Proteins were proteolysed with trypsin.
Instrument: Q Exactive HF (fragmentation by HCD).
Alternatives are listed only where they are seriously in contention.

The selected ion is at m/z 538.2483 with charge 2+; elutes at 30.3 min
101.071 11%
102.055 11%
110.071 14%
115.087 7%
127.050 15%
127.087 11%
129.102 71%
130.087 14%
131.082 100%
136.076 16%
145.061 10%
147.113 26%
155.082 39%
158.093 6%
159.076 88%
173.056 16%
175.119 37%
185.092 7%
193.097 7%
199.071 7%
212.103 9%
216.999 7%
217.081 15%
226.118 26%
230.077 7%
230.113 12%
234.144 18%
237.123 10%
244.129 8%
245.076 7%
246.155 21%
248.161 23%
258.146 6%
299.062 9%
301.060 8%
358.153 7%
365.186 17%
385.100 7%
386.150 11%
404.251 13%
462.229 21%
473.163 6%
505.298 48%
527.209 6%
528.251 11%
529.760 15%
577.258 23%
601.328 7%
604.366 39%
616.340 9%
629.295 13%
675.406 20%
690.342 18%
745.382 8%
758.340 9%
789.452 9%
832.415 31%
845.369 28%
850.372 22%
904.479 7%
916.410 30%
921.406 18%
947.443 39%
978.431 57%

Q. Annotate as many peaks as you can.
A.
mz,ion
175.119,y1
246.155,y2
462.229,y4
577.258,y5
690.342,y6
850.372,y7
921.406,y8
978.431,y9
155.082,b2
226.118,b3
386.150,b4
158.093,y1-NH3
127.087,a2
358.153,a4
102.055,immonium E

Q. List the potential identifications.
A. PGAC[+57.0215]IDSEAR - 99%

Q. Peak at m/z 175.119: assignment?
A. At m/z 175.119 the ion is y1, which denotes the last residue (R), charge 1+.

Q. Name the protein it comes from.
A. Semaphorin-4D (SEMA4D, Q92854), residues 367 to 376.

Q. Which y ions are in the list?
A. y1, y2, y4, y5, y6, y7, y8 and y9.

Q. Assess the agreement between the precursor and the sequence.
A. Theoretical m/z = 538.2455, thus error = +5.2 ppm.